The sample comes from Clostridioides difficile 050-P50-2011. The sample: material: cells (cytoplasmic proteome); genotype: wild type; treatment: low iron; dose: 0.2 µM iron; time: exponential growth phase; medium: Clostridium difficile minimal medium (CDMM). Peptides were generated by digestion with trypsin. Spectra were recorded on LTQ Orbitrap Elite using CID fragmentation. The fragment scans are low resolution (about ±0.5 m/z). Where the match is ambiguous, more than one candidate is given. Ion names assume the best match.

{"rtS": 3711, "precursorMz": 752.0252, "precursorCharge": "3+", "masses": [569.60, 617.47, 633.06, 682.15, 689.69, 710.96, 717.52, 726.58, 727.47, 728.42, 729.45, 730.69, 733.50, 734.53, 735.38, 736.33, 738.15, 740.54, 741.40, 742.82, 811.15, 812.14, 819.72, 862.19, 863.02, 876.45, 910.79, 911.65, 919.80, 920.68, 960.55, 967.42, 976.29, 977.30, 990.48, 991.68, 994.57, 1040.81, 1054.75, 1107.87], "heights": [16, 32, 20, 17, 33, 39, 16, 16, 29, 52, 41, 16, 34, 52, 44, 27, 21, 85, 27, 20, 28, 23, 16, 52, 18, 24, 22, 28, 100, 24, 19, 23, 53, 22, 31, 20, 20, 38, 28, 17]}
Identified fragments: y5 = 617.47, y7 +MQ = 876.45, y8 +N = 990.48, y9++ +F = 569.60, y14++ = 862.19, y15++ +D = 919.80, y16++ +L = 976.29, y17++ +E = 1040.81, b11++ = 633.06, b12++ +N = 689.69, b14++ +MQ = 819.72, b18++ = 1054.75, y6-H2O = 727.47, b7-H2O or y6-NH3 = 728.42, y8 13C = 991.68
Sequence: SSELDTINKEFNMQNENLK
Match confidence: near certain, 99%
Other candidates: -
Modifications: none
Matched intensity: 44%
Bond coverage: 9 of 18
Protein: Chromosome partition protein Smc (smc, A0AB74R098)
Position in protein: 434-452
Protein's organism: Clostridioides difficile
Order not fixed by the main ion series: T6-E10, M13-Q14, N15-L18